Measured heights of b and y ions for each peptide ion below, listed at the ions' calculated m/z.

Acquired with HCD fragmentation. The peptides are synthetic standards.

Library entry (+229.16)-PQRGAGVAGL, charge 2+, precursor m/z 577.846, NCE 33
[132.102]=24 [y1]
[189.123]=45 [y2]
[260.160]=25 [y3]
[359.229]=2 [y4]
[370.224]=10 [b5(2+)]
[398.735]=13 [b6(2+)]
[416.250]=2 [y5]
[448.269]=57 [b7(2+)]
[455.282]=6 [b2]
[483.788]=100 [b8(2+)]
[512.298]=71 [b9(2+)]
[544.309]=4 [y7]
[611.383]=7 [b3]
[700.410]=4 [y8]
[739.441]=3 [b5]
[796.463]=5 [b6]
[828.469]=4 [y9]
[895.531]=17 [b7]
[966.568]=10 [b8]
[1023.590]=3 [b9]

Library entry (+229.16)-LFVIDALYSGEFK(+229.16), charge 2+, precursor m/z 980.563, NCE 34
[343.254]=97 [b1]
[376.276]=55 [y1]
[490.323]=92 [b2]
[523.344]=61 [y2]
[589.391]=97 [b3]
[702.475]=50 [b4]
[709.408]=31 [y4]
[796.440]=62 [y5]
[817.502]=100 [b5]
[888.539]=51 [b6]
[959.504]=75 [y6]
[1001.623]=47 [b7]
[1072.588]=27 [y7]
[1143.625]=64 [y8]
[1164.687]=21 [b8]
[1258.652]=34 [y9]
[1371.736]=32 [y10]
[1437.783]=10 [b11]
[1470.804]=18 [y11]
[1617.873]=12 [y12]

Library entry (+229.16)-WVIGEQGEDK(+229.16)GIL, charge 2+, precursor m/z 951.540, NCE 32
[416.250]=78 [b1]
[515.318]=94 [b2]
[544.811]=6 [y8(2+)]
[628.402]=60 [b3]
[659.465]=88 [y4]
[685.423]=10 [b4]
[774.492]=21 [y5]
[800.940]=29 [b10(2+)]
[814.466]=21 [b5]
[829.451]=31 [b11(2+)]
[885.993]=100 [b12(2+)]
[942.525]=96 [b6]
[960.556]=25 [y7]
[1088.615]=14 [y8]
[1128.589]=15 [b8]
[1217.657]=7 [y9]
[1243.616]=29 [b9]
[1274.679]=33 [y10]
[1387.763]=28 [y11]
[1486.831]=11 [y12]

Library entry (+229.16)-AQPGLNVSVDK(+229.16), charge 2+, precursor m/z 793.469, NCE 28
[301.207]=31 [b1]
[376.276]=74 [y1]
[429.266]=100 [b2]
[491.303]=13 [y2]
[526.319]=2 [b3]
[579.340]=9 [y9(2+)]
[583.340]=3 [b4]
[590.371]=6 [y3]
[643.369]=4 [y10(2+)]
[677.403]=17 [y4]
[696.424]=8 [b5]
[776.472]=7 [y5]
[810.467]=7 [b6]
[890.514]=7 [y6]
[909.536]=6 [b7]
[996.568]=3 [b8]
[1003.599]=2 [y7]
[1060.620]=3 [y8]
[1095.636]=3 [b9]
[1157.673]=35 [y9]
[1210.663]=18 [b10]
[1285.731]=3 [y10]

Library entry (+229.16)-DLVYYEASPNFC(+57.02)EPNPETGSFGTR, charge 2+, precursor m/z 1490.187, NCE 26
[175.119]=16 [y1]
[333.188]=13 [y3]
[345.197]=38 [b1]
[458.281]=34 [b2]
[480.257]=10 [y4]
[557.350]=88 [b3]
[567.289]=7 [y5]
[624.310]=18 [y6]
[720.413]=61 [b4]
[725.358]=27 [y7]
[854.400]=5 [y8]
[883.476]=52 [b5]
[951.453]=40 [y9]
[1012.519]=73 [b6]
[1083.556]=75 [b7]
[1162.549]=59 [y11]
[1170.588]=100 [b8]
[1291.591]=14 [y12]
[1381.684]=6 [b10]
[1451.622]=6 [y13]
[1528.752]=7 [b11]
[1809.786]=15 [y16]
[1896.818]=8 [y17]

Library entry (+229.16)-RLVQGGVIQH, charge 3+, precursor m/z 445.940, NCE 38
[156.077]=100 [y1]
[193.639]=4 [b1(2+)]
[250.181]=2 [b2(2+)]
[284.135]=2 [y2]
[299.716]=1 [b3(2+)]
[363.745]=3 [b4(2+)]
[386.271]=3 [b1]
[392.256]=7 [b5(2+)]
[397.219]=2 [y3]
[420.766]=72 [b6(2+)]
[470.301]=80 [b7(2+)]
[499.355]=1 [b2]
[526.843]=22 [b8(2+)]
[590.872]=8 [b9(2+)]
[598.424]=1 [b3]
[610.331]=1 [y6]
[783.504]=2 [b5]
[840.525]=25 [b6]
[939.594]=27 [b7]
[1052.678]=5 [b8]

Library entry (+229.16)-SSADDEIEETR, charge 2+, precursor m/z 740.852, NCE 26
[276.167]=100 [y2]
[590.298]=50 [b4]
[705.325]=100 [b5]
[776.378]=50 [y6]
[891.405]=50 [y7]
[1205.537]=50 [b9]

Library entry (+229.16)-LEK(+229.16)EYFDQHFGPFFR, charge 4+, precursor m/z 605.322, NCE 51
[175.119]=79 [y1]
[303.157]=9 [y7(3+)]
[312.169]=2 [y5(2+)]
[322.187]=17 [y2]
[343.254]=53 [b1]
[415.281]=30 [b3(2+)]
[469.256]=13 [y3]
[472.297]=43 [b2]
[479.802]=100 [b4(2+)]
[561.334]=36 [b5(2+)]
[566.309]=26 [y4]
[623.330]=88 [y5]
[634.868]=12 [b6(2+)]
[692.382]=71 [b7(2+)]
[756.411]=8 [b8(2+)]
[770.398]=56 [y6]
[898.475]=2 [b10(2+)]
[907.457]=7 [y7]
[958.597]=4 [b4]